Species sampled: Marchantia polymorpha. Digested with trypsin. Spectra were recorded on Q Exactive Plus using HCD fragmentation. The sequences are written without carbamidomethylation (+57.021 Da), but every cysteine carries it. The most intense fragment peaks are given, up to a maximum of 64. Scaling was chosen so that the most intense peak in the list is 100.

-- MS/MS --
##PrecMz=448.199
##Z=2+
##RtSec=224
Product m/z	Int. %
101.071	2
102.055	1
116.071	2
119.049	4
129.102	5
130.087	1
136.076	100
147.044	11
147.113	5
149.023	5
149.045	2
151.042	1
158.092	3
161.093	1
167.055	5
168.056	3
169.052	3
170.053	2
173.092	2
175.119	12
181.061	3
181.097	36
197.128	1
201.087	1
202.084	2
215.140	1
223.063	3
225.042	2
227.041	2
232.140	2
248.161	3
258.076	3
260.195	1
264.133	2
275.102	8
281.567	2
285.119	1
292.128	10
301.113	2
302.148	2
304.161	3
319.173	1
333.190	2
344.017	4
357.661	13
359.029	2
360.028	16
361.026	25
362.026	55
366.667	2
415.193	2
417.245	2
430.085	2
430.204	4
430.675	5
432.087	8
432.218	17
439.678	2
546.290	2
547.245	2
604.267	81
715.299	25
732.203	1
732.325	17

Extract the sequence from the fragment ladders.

The precursor is at m/z 448.199, its charge is 2+, and its neutral mass is 894.383 Da.

The y ions, taken from the C-terminus, build up from water plus a proton (19.018):
y1 175.119: +156.101 = R
y2 304.161: +129.042 = E
y3 432.218: +128.057 = Q
y4 547.245: +115.027 = D
y5 604.267: +57.022 = G
y6 732.325: +128.058 = Q
MH+ - last y ion: 163.07 = Y

matched_peptide = YQGDQER; calculated_mass = 894.383 Da.

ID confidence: firm
Peak annotations: 175.119 is y1, 304.161 is y2, 432.218 is y3, 547.245 is y4, 604.267 is y5, 732.325 is y6, 366.667 is y6(2+), 292.128 is b2, 158.092 is y1-NH3, 415.193 is y3-NH3, 715.299 is y6-NH3, 357.661 is y6-H2O(2+), 275.102 is b2-NH3, 264.133 is a2, 301.113 is internal QGD, 101.071 is imm(Q), 102.055 is imm(E), 136.076 is imm(Y)